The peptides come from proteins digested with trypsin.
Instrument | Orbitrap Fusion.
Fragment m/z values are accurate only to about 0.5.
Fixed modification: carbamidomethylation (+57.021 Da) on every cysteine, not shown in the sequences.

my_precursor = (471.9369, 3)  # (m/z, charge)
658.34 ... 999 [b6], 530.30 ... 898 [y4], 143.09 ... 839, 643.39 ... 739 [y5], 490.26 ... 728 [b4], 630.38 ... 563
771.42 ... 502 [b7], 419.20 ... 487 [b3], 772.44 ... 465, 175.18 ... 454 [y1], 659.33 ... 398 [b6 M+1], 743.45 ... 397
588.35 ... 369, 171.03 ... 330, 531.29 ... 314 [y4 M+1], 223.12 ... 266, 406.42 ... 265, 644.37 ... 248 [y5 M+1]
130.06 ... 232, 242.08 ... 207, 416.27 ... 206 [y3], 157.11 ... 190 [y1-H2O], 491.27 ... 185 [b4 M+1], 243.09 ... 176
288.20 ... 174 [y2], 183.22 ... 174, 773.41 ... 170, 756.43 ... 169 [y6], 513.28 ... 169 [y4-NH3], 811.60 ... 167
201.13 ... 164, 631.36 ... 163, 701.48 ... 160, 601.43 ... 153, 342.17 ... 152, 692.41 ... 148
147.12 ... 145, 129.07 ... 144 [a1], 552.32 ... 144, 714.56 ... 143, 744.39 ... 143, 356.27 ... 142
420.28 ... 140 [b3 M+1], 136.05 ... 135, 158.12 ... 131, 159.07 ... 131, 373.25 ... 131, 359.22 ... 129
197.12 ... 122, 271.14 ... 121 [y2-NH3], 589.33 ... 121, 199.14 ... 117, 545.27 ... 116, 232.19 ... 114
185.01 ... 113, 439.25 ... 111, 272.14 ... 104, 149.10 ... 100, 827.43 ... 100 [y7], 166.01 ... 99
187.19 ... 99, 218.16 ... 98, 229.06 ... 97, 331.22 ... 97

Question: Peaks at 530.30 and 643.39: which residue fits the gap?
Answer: Delta = 113.09; match: leucine or isoleucine (L/I) (residue mass 113.08).

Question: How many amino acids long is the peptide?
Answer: Length: 12 residues.

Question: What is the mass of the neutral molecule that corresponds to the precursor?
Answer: 1412.789 Da, found by subtracting 1.00728 from the m/z and multiplying the difference by 3.

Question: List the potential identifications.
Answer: RFDAPALLNQLR - 99%

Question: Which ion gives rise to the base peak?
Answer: m/z 658.34: b6, the first 6 residues (RFDAPA), charge 1+.

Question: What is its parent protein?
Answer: AMP-dependent synthetase and ligase (MSMEG_5650, A0R3Z5), residues 271 to 282.